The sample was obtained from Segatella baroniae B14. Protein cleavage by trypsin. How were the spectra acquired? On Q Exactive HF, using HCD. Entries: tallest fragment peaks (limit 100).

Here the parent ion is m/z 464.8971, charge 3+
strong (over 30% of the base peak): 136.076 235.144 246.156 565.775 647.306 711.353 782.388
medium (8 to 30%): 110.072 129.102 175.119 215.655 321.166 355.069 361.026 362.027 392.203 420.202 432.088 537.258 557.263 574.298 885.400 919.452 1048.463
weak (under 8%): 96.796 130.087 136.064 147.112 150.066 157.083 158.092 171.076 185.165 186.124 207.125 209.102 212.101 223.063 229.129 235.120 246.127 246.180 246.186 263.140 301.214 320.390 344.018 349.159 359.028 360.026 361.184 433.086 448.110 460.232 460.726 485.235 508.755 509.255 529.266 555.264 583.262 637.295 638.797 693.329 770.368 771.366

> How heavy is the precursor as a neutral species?
The value is 1391.669 Da, the product of (m/z − 1.00728) and 3.

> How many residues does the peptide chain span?
13 residues.

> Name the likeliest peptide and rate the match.
  VYGGPHAHNVDAR | very high, 99%

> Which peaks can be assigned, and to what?
y1 at 175.119, y2 at 246.156, y3 at 361.184, y5 at 574.298, y6 at 711.353, y7 at 782.388, y8 at 919.452, y8++ at 460.232, y9++ at 508.755, y10++ at 537.258, y11++ at 565.775, y12++ at 647.306, b2 at 263.140, y1-NH3 at 158.092, y2-NH3 at 229.129, y5-NH3 at 557.263, y12-NH3++ at 638.797, a2 at 235.144, internal-PH-CO at 207.125, internal-HA at 209.102, internal-GGP at 212.101, internal-PH at 235.120, internal-GGPH at 349.159, Imm-H at 110.072, Imm-Y at 136.076, y9++ iso1 at 509.255